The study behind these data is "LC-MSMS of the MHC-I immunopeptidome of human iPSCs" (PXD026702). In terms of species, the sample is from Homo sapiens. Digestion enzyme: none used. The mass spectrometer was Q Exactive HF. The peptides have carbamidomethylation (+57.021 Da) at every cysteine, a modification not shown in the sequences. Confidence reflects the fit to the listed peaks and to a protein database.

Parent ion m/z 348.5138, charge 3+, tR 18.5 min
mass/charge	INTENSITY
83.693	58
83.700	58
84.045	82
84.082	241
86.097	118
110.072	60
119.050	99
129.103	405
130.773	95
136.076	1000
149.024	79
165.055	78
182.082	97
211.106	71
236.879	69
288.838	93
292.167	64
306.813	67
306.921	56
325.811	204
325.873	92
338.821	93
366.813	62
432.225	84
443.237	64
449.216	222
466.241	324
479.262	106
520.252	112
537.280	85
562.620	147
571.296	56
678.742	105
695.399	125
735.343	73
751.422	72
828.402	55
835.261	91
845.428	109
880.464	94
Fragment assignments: 84.045 immonium Q-NH3, 84.082 immonium K-NH3, 136.076 immonium Y, 182.082 y1+, 292.167 b2+, 432.225 y7-NH3++, 443.237 internal NTAR, 449.216 y3-NH3+, 466.241 y3+, 520.252 y4-NH3+, 537.280 y4+, 735.343 y6-NH3+, 845.428 b7-NH3+, 880.464 y7+
Sequences that fit:
* YKNTARQY - 99%
Modified residues: none | Chemical formula: C46H70N14O14 | Calculated mass: 1042.5196 Da | Precursor mass error: -0.0 ppm | Backbone bonds with an ion: 5 of 7 | Organism: Homo sapiens | Observed mass: 1042.520 Da | Stretches of unproven order: N3-T4, R6-Q7